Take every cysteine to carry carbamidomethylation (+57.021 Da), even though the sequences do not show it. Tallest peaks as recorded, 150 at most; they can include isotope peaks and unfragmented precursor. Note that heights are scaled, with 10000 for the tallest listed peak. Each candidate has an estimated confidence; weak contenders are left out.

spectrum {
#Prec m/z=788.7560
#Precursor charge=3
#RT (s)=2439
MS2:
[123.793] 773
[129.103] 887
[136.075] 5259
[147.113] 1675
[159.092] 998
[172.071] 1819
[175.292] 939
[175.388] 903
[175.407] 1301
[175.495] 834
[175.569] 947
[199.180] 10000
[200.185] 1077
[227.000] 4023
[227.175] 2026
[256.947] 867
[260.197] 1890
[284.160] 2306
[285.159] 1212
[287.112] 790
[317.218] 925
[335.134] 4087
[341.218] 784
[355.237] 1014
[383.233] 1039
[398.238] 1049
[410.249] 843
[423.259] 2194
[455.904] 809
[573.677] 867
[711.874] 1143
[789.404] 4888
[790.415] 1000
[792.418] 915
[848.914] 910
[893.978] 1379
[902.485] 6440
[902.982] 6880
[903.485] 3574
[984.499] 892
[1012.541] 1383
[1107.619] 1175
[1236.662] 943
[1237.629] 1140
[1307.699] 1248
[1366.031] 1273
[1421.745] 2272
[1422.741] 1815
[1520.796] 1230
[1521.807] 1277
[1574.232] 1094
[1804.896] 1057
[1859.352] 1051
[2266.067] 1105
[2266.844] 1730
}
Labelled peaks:
y1	147.113
y2	260.197
y3	423.259
y9	1107.619
y10	1236.662
y11	1307.699
y12	1421.745
y13	1520.796
y16^2+	902.485
y18^2+	1012.541
b2	227.175
b3	341.218
b4	398.238
y1-H2O	129.103
y16-NH3^2+	893.978
a2	199.180
int. NG	172.071
int. PSV	284.160
int. ING	285.159
int. NGY	335.134
imm. Y	136.075
a2 13C	200.185
y16^2+ 13C	902.982
y16^2+ 13C2	903.485
y12 13C	1422.741
y13 13C	1521.807
Possible peptides:
  LINGYPSVVNAENKNTQVYLK, near certain, 99%
Modified residues: none | Formula: C106H170N28O33 | Calculated mass: 2363.2485 Da | Measured neutral mass: 2363.246 Da | Stretches of unproven order: P6-V8, N13-V18

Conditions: Organism: Homo sapiens. Protein cleavage by trypsin. The instrument was Orbitrap Exploris 480, and the fragmentation method was HCD.